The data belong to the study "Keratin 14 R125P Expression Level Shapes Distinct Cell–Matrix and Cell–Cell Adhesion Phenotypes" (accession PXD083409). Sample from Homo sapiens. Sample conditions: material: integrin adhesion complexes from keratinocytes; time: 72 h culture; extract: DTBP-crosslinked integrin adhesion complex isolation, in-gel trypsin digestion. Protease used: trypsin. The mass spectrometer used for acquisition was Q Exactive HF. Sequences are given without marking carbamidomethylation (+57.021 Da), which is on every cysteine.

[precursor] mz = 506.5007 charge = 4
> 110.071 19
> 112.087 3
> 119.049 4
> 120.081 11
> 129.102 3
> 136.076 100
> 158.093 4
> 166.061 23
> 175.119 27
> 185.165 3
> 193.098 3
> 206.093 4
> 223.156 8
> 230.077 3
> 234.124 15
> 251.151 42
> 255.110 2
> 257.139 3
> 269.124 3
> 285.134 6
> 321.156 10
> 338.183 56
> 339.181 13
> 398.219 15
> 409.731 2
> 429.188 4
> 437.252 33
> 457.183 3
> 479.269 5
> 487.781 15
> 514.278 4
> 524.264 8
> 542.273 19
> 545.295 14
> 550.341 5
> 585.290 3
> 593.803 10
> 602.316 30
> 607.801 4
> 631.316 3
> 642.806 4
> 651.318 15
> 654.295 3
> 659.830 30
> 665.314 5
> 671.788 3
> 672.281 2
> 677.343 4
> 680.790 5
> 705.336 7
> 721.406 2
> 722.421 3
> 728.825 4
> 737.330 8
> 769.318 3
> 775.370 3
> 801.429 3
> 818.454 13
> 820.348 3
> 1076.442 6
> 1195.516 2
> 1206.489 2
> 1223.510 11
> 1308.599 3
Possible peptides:
#1 IHFSGYDNDRPGNLVYR [0.99]
Modifications: none | Precursor error: +1.4 ppm | Explained intensity: 81% | From protein: Serine protease 23 (PRSS23, O95084) | Species: Homo sapiens | Neutral mass: 2021.974 Da | Residues whose order the peaks leave open: I1-H2, S4-G5, G12-N13
Interpreted peaks:
y_1+ 175.119
y_2+ 338.183
y_3+ 437.252
y_4+ 550.341
y_6+ 721.406
y_7+ 818.454
y_7++ 409.731
y_8++ 487.781
y_9++ 545.295
y_10++ 602.316
y_11++ 659.830
b_2+ 251.151
b_3+ 398.219
b_5+ 542.273
b_6+ 705.336
b_13++ 737.330
y_1-NH3+ 158.093
y_2-NH3+ 321.156
y_7-NH3+ 801.429
y_8-NH3++ 479.269
y_10-NH3++ 593.803
y_11-NH3++ 651.318
b_4-H2O++ 234.124
b_5-H2O+ 524.264
a_2+ 223.156
a_5+ 514.278
a_6+ 677.343
internal-DN 230.077
internal-HF-CO 257.139
internal-PGN 269.124
internal-HF 285.134
internal-HFSG 429.188
Imm-H 110.071
Imm-R-NH3 112.087
Imm-F 120.081
Imm-Y 136.076